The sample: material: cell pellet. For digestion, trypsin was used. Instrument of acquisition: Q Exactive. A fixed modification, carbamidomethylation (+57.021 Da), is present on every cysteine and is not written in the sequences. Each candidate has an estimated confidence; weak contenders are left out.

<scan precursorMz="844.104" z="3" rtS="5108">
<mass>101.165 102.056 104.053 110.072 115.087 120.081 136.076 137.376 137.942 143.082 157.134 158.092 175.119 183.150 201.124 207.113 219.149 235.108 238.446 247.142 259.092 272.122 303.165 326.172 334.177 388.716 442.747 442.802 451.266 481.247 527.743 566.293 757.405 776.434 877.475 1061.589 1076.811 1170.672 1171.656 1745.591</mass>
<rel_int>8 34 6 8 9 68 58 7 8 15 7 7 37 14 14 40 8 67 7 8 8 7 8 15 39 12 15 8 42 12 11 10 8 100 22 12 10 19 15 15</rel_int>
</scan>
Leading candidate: AYVFIANGFEEVEAITPIDYLR
Assignment confidence: highly likely
Modifications: none | Chemical formula: C119H176N26O35 | Cleavages seen: 9 of 21 | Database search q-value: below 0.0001 | Stretches of unproven order: A1-Y2, I5-E13, A14-I15, P17-I18, Y20-L21
Fragment matches: {"y1+": 175.119, "y3+": 451.266, "y4+": 566.293, "y6+": 776.434, "y6++": 388.716, "y7+": 877.475, "y9+": 1061.589, "b2+": 235.108, "b3+": 334.177, "b4+": 481.247, "y1-NH3+": 158.092, "a2+": 207.113, "int. VF-CO": 219.149, "int. VF": 247.142, "int. EE": 259.092, "int. PID": 326.172, "imm. E": 102.056, "imm. F": 120.081, "imm. Y": 136.076}